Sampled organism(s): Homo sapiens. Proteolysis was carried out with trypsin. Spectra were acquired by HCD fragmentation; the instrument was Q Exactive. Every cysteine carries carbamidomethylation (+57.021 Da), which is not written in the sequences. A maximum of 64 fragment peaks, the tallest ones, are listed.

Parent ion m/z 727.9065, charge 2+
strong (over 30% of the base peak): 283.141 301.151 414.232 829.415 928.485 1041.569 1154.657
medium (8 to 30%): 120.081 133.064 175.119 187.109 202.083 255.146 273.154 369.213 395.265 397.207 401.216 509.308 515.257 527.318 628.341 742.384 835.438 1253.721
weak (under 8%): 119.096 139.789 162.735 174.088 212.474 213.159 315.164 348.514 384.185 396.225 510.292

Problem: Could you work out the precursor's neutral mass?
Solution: 1453.798 Da, obtained as 2 × (m/z − 1.00728).

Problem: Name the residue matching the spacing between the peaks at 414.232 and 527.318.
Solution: For a gap of 113.086, the match is leucine or isoleucine (L/I), with residue mass 113.084.

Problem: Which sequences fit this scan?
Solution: NSVLLVSNLNPER
Est. probability: 99%
Alternative assignments: none

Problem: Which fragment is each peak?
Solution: 829.415 (y7); 928.485 (y8); 301.151 (b3); 1041.569 (y9); 1154.657 (y10); 283.141 (b3-H2O); 414.232 (b4); 202.083 (b2); 401.216 (y3); 742.384 (y6); 515.257 (y4); 175.119 (y1); 527.318 (b5); 509.308 (b5-H2O); 628.341 (y5); 397.207 (b4-NH3); 273.154 (a3); 1253.721 (y11); 187.109 (int SV); 384.185 (y3-NH3); 510.292 (b5-NH3); 174.088 (a2); 396.225 (b4-H2O); 315.164 (int SNL); 213.159 (int VL)

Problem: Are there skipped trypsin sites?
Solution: The peptide contains none.

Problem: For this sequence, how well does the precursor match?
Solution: Theory gives m/z 727.9017; the error is then +6.6 ppm.

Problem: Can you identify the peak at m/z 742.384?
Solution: m/z 742.384 is due to y6, that is, the last 6 residues (NLNPER), charge 1+.